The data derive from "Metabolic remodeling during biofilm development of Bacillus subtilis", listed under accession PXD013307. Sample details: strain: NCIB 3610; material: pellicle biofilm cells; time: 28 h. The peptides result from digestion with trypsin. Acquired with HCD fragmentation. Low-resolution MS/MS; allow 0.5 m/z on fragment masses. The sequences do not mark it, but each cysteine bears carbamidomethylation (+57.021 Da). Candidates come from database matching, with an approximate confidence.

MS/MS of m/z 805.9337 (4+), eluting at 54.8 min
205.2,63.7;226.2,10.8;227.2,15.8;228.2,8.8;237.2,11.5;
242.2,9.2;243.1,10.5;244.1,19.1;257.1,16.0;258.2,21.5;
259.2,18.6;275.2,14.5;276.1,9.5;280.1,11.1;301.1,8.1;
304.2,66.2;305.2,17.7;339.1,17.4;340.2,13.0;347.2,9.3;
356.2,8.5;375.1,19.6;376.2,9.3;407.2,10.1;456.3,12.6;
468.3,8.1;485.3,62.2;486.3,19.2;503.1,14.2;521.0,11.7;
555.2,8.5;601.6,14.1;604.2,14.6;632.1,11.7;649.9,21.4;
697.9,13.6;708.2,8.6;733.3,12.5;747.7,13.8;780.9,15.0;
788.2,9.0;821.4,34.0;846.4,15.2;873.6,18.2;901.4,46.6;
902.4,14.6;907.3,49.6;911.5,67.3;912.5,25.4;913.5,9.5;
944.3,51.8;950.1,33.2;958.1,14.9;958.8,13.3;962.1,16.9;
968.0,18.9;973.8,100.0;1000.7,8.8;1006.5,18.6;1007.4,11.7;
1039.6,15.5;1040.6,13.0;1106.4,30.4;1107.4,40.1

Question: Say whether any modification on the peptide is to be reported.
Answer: No, none to report.

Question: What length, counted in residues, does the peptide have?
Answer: 28 amino acid residues.

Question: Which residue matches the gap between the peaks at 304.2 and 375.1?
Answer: The interval measures 70.9 and matches alanine (A), residue mass 71.0.

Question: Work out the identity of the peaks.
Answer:
m/z 275.2: y2
m/z 485.3: y4
m/z 911.5: y8
m/z 456.3: y8²⁺
m/z 1039.6: y9
m/z 821.4: y14²⁺
m/z 901.4: y15²⁺
m/z 1106.4: y19²⁺
m/z 205.2: b2
m/z 304.2: b3
m/z 375.1: b4
m/z 503.1: b5
m/z 604.2: b6
m/z 1107.4: b10
m/z 257.1: y2-H2O
m/z 258.2: y2-NH3
m/z 468.3: y4-NH3
m/z 962.1: b17-H2O²⁺
m/z 486.3: y4 isotope
m/z 912.5: y8 isotope
m/z 1040.6: y9 isotope

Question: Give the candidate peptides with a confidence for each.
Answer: GFVAQTYDKPTVLCFVNQLKPESLPLQK - 0.99

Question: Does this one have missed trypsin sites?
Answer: None.

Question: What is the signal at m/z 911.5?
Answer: The ion at m/z 911.5 is y8, corresponding to the last 8 residues (PESLPLQK), charge 1+.

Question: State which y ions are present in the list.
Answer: y2, y4, y8, y9, y14, y15 and y19.

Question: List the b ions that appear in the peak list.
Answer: b2, b3, b4, b5, b6 and b10.